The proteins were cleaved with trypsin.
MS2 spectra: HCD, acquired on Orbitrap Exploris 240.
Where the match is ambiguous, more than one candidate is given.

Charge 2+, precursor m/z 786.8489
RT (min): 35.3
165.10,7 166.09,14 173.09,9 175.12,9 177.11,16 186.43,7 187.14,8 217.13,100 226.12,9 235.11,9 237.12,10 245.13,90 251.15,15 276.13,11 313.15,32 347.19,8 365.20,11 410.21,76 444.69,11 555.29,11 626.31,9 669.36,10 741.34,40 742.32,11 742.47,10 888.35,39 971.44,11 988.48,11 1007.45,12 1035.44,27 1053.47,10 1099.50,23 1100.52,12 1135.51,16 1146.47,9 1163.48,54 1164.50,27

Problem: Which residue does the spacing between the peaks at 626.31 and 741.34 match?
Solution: Between the peaks lies a gap of 115.03, matching aspartate (D), for which the residue mass is 115.03.

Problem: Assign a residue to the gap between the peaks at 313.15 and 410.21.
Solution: Delta = 97.06; match: proline (P) (residue mass 97.05).

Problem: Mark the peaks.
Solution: 166.09 y1, 217.13 int(PF-CO), 226.12 int(QP), 245.13 int(PF), 251.15 b2, 276.13 int(FQ), 313.15 y2, 347.19 b3-H2O, 365.20 b3, 410.21 y3, 444.69 b7²⁺, 626.31 b5, 741.34 b6, 971.44 b8-CH4SO, 1007.45 a8, 1035.44 b8, 1099.50 b9-CH4SO, 1146.47 b9-NH3, 1163.48 b9

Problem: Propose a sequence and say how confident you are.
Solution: HLNFNDM[Oxidation]FQPFF, probability 99%